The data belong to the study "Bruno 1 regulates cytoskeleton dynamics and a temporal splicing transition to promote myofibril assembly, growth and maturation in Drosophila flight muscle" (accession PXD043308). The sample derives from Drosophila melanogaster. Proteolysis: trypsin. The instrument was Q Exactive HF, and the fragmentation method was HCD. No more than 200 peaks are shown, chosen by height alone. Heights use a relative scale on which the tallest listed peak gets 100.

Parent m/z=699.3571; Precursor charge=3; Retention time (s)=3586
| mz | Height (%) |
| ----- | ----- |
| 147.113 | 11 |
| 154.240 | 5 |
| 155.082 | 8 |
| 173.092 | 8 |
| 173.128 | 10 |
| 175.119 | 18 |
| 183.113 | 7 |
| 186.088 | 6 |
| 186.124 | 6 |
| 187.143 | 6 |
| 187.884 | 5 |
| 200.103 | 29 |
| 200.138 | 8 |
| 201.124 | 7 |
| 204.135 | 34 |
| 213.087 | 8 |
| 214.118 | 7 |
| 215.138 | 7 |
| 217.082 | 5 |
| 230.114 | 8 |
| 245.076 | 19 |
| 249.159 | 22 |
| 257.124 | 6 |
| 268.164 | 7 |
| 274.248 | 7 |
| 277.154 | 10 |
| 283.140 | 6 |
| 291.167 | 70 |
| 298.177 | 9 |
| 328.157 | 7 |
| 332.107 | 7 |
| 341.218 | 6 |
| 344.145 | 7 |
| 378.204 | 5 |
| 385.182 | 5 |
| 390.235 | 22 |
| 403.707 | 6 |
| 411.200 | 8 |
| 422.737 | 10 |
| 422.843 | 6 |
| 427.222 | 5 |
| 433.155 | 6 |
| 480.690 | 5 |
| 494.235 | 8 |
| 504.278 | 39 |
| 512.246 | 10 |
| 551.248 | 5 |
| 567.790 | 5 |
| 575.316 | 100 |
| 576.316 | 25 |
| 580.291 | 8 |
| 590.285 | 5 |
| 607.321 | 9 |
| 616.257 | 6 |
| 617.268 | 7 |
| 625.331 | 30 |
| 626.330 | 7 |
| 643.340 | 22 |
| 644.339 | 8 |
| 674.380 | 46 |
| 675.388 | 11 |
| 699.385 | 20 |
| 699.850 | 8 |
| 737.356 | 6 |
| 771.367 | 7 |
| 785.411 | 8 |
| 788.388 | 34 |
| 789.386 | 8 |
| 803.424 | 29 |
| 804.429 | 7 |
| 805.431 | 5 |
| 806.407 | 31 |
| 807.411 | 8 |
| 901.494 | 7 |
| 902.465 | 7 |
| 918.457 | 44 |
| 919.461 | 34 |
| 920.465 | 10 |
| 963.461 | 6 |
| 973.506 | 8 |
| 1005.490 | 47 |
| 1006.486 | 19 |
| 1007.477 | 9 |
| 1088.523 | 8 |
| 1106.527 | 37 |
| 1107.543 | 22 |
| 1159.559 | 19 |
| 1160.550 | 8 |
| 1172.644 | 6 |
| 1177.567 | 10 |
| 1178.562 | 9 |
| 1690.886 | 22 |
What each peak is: 147.113 [y1], 204.135 [y2], 291.167 [y3], 390.235 [y4], 504.278 [y5], 575.316 [y6], 674.380 [y7], 803.424 [y8], 918.457 [y9], 1005.490 [y10], 1106.527 [y11], 1177.567 [y12], 200.103 [b3], 328.157 [b4], 643.340 [b7], 806.407 [b8], 186.124 [y2-H2O], 785.411 [y8-H2O], 494.235 [y10-H2O^2], 1088.523 [y11-H2O], 1159.559 [y12-H2O], 411.200 [b5-H2O], 512.246 [b6-H2O], 625.331 [b7-H2O], 788.388 [b8-H2O], 902.465 [b9-NH3], 973.506 [b10-NH3], 155.082 [int AT-H2O], 173.092 [int AT], 186.088 [int AN], 187.143 [int TI-CO], 214.118 [int NV], 215.138 [int TI], 217.082 [int N[+0.9840]E-CO], 230.114 [int QT], 245.076 [int N[+0.9840]E], 249.159 [int IY-CO], 257.124 [int GAQ], 277.154 [int IY], 332.107 [int SN[+0.9840]E], 344.145 [int N[+0.9840]EV], 378.204 [int TIY], 433.155 [int TSN[+0.9840]E], 576.316 [y6 13C], 626.330 [b7-H2O 13C], 644.339 [b7 13C], 675.388 [y7 13C], 789.386 [b8-H2O 13C], 804.429 [y8 13C], 805.431 [y8 13C2], 807.411 [b8 13C], 919.461 [y9 13C], 920.465 [y9 13C2], 1006.486 [y10 13C], 1178.562 [y12 13C]
Leading candidate: AGAQTTIYLATSN[+0.9840]EVANVSGK
Estimated confidence: secure
Modifications: deamidation on N13; Elemental formula: C89H146N24O34; Theoretical neutral mass: 2095.0433 Da; Mass error: +2.9 ppm; Intensity explained: 77%